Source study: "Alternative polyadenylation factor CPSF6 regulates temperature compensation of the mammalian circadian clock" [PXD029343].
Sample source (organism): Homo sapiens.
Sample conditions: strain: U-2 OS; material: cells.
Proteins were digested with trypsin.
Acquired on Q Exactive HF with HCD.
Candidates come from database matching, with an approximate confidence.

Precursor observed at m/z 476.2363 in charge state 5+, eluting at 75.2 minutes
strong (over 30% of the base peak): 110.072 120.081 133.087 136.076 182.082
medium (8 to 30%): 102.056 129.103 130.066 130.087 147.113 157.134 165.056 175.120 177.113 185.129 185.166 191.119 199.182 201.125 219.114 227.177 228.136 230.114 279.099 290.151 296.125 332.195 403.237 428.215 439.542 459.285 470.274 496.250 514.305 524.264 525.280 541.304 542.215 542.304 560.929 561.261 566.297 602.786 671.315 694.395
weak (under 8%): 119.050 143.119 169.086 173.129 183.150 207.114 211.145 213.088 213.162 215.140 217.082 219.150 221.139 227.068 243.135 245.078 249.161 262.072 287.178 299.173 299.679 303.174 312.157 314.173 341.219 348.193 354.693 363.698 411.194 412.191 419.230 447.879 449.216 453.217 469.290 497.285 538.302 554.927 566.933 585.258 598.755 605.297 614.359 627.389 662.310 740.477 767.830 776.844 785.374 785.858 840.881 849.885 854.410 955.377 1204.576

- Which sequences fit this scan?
  LAFAYLEDLHSEFDEQHGKK
Confidence in the match: near certain, 99%

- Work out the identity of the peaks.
  102.056	imm. E
110.072	imm. H
120.081	imm. F
129.103	y(1)-H2O+
130.087	y(1)-NH3+
136.076	imm. Y
147.113	y(1)+
157.134	a(2)+
185.129	b(2)+
290.151	int AFA
299.173	y(5)++
332.195	b(3)+
348.193	int AYL
354.693	y(6)-H2O++
363.698	y(6)++
403.237	b(4)+
447.879	y(11)+++
453.217	int AFAY
469.290	y(4)+
538.302	a(5)+
566.297	b(5)+
566.933	y(14)+++
602.786	y(10)++
662.310	y(11)-H2O++
671.315	y(11)++
776.844	y(13)-NH3++
785.374	y(13)++
840.881	y(14)-H2O++
849.885	y(14)++
1204.576	y(10)+

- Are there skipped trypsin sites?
  Yes: after K19 (1 in all).